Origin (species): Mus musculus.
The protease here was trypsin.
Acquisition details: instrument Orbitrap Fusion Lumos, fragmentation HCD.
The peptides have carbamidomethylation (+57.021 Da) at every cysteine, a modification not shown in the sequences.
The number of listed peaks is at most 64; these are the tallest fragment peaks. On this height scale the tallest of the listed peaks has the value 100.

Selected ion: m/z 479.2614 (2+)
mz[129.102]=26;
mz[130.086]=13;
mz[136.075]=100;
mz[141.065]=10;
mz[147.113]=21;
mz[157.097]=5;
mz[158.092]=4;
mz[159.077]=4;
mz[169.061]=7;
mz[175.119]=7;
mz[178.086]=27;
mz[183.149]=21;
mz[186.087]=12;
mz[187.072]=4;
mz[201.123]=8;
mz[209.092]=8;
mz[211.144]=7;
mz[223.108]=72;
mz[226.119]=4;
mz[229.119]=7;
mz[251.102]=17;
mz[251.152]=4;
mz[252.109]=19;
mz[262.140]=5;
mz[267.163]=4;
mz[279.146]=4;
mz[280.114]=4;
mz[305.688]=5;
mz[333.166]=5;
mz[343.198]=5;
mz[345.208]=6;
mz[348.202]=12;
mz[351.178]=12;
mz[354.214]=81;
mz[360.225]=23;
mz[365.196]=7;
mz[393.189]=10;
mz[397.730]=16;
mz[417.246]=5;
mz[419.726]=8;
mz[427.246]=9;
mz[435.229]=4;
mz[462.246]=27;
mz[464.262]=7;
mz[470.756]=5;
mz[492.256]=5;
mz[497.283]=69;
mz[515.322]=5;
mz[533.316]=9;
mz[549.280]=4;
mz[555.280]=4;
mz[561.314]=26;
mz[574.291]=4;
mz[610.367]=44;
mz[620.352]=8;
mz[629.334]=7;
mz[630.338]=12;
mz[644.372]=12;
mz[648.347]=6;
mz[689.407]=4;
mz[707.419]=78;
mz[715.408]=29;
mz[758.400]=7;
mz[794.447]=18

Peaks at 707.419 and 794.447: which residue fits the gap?
The spacing of 87.028 matches serine (S), whose residue mass is 87.032.

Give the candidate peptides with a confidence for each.
YSPLHNVK, probability 0.99

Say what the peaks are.
136.075 = imm. Y, 354.214 = y6++, 707.419 = y6+, 223.108 = a2+, 497.283 = y4+, 610.367 = y5+, 462.246 = internal PLHN, 129.102 = y1-H2O+, 561.314 = internal PLHNV, 360.225 = y3+, 183.149 = internal PL-CO, 147.113 = y1+, 252.109 = internal HN, 794.447 = y7+, 251.102 = b2+, 397.730 = y7++, 130.086 = y1-NH3+, 348.202 = internal PLH, 351.178 = internal HNV, 365.196 = internal LHN, 211.144 = internal PL, 464.262 = internal LHNV, 305.688 = y5++, 343.198 = y3-NH3+, 251.152 = internal LH

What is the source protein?
Prolyl endopeptidase (Prep, Q9QUR6), residues 614 to 621.

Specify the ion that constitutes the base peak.
At m/z 136.075 the ion is imm. Y, which denotes the immonium ion of tyrosine.

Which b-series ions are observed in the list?
b2.

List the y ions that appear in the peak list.
y1, y3, y4, y5, y6 and y7.